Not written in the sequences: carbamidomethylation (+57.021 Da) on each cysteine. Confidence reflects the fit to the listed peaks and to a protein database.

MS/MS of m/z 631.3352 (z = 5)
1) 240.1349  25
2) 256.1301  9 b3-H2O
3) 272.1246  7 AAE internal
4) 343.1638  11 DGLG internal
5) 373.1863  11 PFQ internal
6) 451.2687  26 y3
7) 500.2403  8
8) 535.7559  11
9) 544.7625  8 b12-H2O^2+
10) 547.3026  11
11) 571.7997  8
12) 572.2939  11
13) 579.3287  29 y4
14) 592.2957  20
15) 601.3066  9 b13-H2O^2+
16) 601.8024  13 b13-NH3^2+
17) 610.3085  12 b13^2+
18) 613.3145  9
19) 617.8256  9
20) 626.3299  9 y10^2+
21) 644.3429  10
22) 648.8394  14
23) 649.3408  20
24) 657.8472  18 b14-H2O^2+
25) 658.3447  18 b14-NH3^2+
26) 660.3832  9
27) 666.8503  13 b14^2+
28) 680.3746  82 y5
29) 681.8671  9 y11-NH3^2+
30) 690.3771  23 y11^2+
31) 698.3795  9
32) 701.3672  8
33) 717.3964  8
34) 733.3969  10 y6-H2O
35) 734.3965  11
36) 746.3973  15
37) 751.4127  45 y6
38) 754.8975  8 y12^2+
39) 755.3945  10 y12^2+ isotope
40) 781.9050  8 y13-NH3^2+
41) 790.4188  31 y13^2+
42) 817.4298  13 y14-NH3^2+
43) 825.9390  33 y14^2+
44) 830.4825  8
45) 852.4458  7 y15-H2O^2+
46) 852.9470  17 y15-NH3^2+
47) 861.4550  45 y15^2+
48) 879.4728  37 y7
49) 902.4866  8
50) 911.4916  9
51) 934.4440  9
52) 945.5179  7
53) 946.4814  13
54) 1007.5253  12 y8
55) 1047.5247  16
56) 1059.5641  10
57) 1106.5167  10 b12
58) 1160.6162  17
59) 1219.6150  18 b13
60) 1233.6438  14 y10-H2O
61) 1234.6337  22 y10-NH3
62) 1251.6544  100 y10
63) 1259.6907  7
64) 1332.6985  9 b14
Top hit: ATTNDGLGPHAALLVAAAEKPFQQATQYIR (0.99)
Molecular formula: C140H222N40O43 | Precursor error: -0.6 ppm | Intensity explained: 70% | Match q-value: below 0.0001 | Measured neutral mass: 3151.640 Da

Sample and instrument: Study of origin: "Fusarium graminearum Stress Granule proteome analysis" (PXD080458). The sample was taken from Fusarium graminearum. For digestion, trypsin was used. For these measurements the instrument was Q Exactive.